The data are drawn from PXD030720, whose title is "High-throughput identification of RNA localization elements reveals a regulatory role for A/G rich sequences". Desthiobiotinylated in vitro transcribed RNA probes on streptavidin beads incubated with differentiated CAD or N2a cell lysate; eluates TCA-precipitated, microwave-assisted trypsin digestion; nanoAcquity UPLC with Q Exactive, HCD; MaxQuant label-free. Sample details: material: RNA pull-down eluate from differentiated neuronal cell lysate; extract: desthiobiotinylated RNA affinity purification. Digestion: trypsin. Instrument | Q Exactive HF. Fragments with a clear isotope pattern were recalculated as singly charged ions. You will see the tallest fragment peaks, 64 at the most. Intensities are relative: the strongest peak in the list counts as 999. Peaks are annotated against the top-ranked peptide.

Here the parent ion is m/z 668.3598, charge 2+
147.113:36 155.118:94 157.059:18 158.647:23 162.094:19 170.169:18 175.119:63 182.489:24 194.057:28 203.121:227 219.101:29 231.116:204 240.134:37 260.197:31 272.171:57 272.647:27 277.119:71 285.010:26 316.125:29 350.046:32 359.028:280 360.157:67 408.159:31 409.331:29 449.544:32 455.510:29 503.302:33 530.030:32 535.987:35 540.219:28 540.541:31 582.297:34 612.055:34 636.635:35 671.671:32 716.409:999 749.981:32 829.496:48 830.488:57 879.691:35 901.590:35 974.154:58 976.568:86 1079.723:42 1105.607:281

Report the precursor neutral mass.
By the relation M = (m/z − 1.00728) × 2, M is 1334.705 Da.

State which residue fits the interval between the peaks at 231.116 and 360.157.
Peak-to-peak difference 129.041; matches glutamate (E), residue mass 129.043.

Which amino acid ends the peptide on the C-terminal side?
The residue is arginine (R).

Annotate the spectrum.
175.119: y1 | 272.171: y2 | 716.409: y6 | 829.496: y7 | 976.568: y8 | 1105.607: y9 | 231.116: b2 | 360.157: b3 | 203.121: a2 | 277.119: internal EF | 408.159: internal MEF

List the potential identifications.
#1 VMEFLPSLFPR | confident

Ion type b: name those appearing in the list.
b2 and b3.

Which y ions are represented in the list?
y1, y2, y6, y7, y8 and y9.

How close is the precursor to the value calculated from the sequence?
The computed m/z is 668.3601; the error is therefore -0.5 ppm.

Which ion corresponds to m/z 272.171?
The annotation at m/z 272.171 is y2, which stands for the last 2 residues (PR), charge 1+.